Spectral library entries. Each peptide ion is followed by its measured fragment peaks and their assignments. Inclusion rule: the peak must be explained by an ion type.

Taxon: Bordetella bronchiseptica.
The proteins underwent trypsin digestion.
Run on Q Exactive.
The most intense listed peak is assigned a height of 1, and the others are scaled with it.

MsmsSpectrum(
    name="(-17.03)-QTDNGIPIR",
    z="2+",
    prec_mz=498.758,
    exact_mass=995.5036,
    msms=[(101.0713,0.033,"imm(Q)"),(112.0871,0.049,"imm(R-NH3)"),(158.0922,0.051,"y1-NH3"),(175.1187,0.475,"y1"),(185.0919,0.058,"a2"),(195.0758,0.082,"b2-H2O"),(213.0865,0.051,"b2"),(287.0980,0.050,"int(DNG)"),(288.2025,0.046,"y2"),(367.2450,0.039,"y3-H2O"),(368.2279,0.096,"y3-NH3"),(385.2553,1.000,"y3"),(481.1655,0.079,"b5-H2O"),(555.3611,0.114,"y5"),(652.3723,0.039,"y6-NH3"),(767.4033,0.062,"y7-NH3")]
)
Certainty: high

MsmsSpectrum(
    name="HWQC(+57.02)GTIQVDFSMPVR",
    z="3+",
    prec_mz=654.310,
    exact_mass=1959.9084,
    msms=[(101.0712,0.358,"imm(Q)"),(104.0536,0.102,"imm(M)"),(110.0717,0.647,"imm(H)"),(120.0809,1.000,"imm(F)"),(159.0909,0.104,"imm(W)"),(175.1187,0.374,"y1"),(324.1461,0.171,"b2"),(354.2120,0.258,"y3-NH3"),(371.2372,0.358,"y3"),(502.2790,0.149,"y4"),(589.3129,0.303,"y5"),(736.3787,0.383,"y6"),(752.2924,0.394,"b6-H2O"),(770.3019,0.322,"b6"),(851.4077,0.610,"y7"),(883.3906,0.116,"b7"),(950.4786,0.291,"y8")]
)
Certainty: high

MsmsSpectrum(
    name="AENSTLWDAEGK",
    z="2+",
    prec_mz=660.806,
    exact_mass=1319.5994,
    msms=[(102.0556,0.567,"imm(E)"),(129.1026,0.663,"y1-H2O"),(130.0864,0.266,"y1-NH3"),(147.1131,0.535,"y1"),(159.0918,0.152,"imm(W)"),(173.0921,1.000,"a2"),(186.1239,0.230,"y2-H2O"),(187.1080,0.110,"y2-NH3"),(201.0869,0.673,"b2"),(204.1344,0.880,"y2"),(258.1078,0.156,"int(AEG)"),(315.1305,0.126,"b3"),(315.1658,0.167,"y3-H2O"),(333.1758,0.182,"y3"),(404.2140,0.363,"y4"),(415.1976,0.091,"int(LWD)"),(519.2413,0.416,"y5"),(705.3178,0.559,"y6"),(818.4056,0.294,"y7"),(919.4589,0.163,"y8"),(1120.5343,0.184,"y10")]
)
Certainty: high

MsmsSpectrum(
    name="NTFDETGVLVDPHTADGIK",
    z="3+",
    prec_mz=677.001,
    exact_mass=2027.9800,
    msms=[(102.0552,0.089,"imm(E)"),(110.0714,0.149,"imm(H)"),(120.0808,1.000,"imm(F)"),(129.1023,0.293,"y1-H2O"),(130.0862,0.230,"y1-NH3"),(147.1126,0.336,"y1"),(188.1026,0.403,"a2"),(198.0871,0.170,"b2-H2O"),(216.0977,0.357,"b2"),(258.1452,0.130,"int(TGV)"),(270.1810,0.079,"int(GVL)"),(317.2186,0.116,"y3"),(371.1969,0.076,"y7++"),(403.1455,0.076,"int(DETG)"),(419.7233,0.144,"y8++"),(522.2284,0.115,"int(PHTAD)"),(604.3298,0.173,"y6"),(741.3861,0.109,"y7"),(838.4393,0.623,"y8"),(953.4722,0.156,"y9"),(1052.5430,0.133,"y10"),(1165.6252,0.122,"y11")]
)
Certainty: high